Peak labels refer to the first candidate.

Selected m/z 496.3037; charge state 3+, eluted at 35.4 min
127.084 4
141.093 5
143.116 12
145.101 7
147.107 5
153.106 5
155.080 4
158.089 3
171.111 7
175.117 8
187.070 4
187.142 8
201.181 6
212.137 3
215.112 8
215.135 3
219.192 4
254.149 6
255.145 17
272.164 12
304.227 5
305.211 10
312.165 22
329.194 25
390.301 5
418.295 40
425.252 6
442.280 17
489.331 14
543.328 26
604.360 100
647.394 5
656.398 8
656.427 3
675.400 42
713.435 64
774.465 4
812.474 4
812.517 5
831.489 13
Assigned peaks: y1 (175.117), y3 (329.194), y4 (442.280), y5 (543.328), y5++ (272.164), y6 (656.398), y7 (713.435), b1 (418.295), b2 (489.331), b3 (604.360), b4 (675.400), b5 (774.465), b6 (831.489), y2-NH3 (255.145), y3-NH3 (312.165), y4-NH3 (425.252), a1 (390.301), internal AV-CO (143.116), internal GP (155.080), internal AV (171.111), internal AD (187.070), intact tag (305.211)
Peptide call: (+304.21)-LADAVGLTLGPR (very strong)
Intensity explained: 84% | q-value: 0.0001 | Precursor neutral mass: 1485.889 Da

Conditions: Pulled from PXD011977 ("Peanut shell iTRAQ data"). This one is from Arachis hypogaea. Sample conditions: run type: fraction series; material: shell; extract: high-pH reversed-phase peptide fraction; itraq channels: mixed treatment conditions. Peptides were generated by digestion with trypsin. Measurements were performed with TripleTOF 5600 as the instrument.